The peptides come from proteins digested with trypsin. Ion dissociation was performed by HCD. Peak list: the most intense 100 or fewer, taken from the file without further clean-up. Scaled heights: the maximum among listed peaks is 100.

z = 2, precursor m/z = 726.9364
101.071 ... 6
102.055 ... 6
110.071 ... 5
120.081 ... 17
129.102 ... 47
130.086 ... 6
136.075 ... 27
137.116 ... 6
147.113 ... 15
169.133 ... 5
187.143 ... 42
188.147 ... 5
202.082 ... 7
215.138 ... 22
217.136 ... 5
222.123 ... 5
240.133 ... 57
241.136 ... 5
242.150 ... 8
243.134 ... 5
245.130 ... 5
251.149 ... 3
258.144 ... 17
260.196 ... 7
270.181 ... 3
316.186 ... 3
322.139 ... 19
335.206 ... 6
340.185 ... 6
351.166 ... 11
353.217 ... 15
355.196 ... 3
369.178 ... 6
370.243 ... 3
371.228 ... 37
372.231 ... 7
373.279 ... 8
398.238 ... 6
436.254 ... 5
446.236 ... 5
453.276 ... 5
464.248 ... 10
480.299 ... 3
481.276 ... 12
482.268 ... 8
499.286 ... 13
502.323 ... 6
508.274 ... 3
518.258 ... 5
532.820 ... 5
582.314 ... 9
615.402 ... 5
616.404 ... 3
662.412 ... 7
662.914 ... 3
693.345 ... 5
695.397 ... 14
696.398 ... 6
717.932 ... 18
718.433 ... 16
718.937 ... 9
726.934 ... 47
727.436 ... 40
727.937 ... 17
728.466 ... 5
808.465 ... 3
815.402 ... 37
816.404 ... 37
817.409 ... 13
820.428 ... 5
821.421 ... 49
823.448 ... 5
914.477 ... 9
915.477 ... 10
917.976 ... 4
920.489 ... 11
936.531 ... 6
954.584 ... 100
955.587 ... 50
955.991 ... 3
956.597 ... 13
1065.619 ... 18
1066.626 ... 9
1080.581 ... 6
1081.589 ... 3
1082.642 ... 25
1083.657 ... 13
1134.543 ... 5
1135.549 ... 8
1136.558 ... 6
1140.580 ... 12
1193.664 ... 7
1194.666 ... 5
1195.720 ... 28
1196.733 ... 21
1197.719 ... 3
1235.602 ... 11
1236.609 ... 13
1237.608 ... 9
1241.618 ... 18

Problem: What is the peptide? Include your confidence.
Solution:
#1 EKIQPEILELIK 0.99

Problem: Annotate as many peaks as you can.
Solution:
- 147.113: y1 +K
- 260.196: y2 +I
- 373.279: y3 +L
- 502.323: y4 +E
- 615.402: y5 +L
- 954.584: y8 +PEI
- 1082.642: y9 +Q
- 1195.720: y10 +I
- 662.412: y11++ +K
- 258.144: b2 +EK
- 371.228: b3 +I
- 499.286: b4 +Q
- 1080.581: b9
- 1193.664: b10 +L
- 129.102: y1-H2O
- 130.086: y1-NH3
- 1065.619: y9-NH3
- 532.820: y9-H2O++
- 240.133: b2-H2O
- 353.217: b3-H2O
- 481.276: b4-H2O
- 102.055: a1
- 717.932: parent-H2O++
- 726.934: parent++
- 215.138: EI-CO internal
- 242.150: IQ internal
- 243.134: EI internal
- 340.185: PEI internal
- 370.243: KIQ internal
- 582.314: PEILE internal
- 695.397: PEILEL internal
- 101.071: Imm-Q
- 241.136: b2-H2O iso1
- 372.231: b3 iso1
- 616.404: y5 iso1
- 662.914: y11++ iso1
- 696.398: PEILEL internal iso1
- 718.433: parent-H2O++ iso1
- 718.937: parent-H2O++ iso2
- 727.436: parent++ iso1
- 727.937: parent++ iso2
- 955.587: y8 iso1
- 956.597: y8 iso2
- 1066.626: y9-NH3 iso1
- 1081.589: b9 iso1
- 1194.666: b10 iso1
- 1196.733: y10 iso1

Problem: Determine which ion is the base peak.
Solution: The peak at m/z 954.584 belongs to y8, i.e. the last 8 residues (PEILELIK), charge 1+.

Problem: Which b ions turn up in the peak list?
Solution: b2, b3, b4, b9 and b10.